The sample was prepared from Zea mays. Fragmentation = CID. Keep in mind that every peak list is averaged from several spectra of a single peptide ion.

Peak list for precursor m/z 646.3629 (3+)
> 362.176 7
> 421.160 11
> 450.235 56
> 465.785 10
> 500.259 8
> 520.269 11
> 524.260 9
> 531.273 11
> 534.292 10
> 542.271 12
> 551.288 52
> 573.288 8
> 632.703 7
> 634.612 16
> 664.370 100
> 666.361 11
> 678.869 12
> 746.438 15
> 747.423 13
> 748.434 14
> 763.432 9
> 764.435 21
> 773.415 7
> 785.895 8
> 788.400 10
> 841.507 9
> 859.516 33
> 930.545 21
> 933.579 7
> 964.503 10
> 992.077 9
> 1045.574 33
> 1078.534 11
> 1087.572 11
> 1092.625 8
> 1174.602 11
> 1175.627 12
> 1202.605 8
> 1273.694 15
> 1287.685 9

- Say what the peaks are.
  664.370 is y6, 450.235 is y4, 551.288 is y5, 1045.574 is b9, 859.516 is b7, 930.545 is b8, 1273.694 is b11, 746.438 is b6, 1174.602 is b10, 531.273 is y10-NH3^2+, 1078.534 is y10, 520.269 is b4, 465.785 is b8^2+, 841.507 is b7-H2O, 763.432 is y7, 1287.685 is y12-NH3, 362.176 is y3-NH3

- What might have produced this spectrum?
  - KYDILLIADEVITAFGR (near certain)

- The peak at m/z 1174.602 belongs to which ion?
  Ion: b10. m/z: 1174.602. Corresponds to the first 10 residues (KYDILLIADE), charge 1+.

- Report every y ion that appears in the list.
  y4, y5, y6, y7 and y10.

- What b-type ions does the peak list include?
  b4, b6, b7, b8, b9, b10 and b11.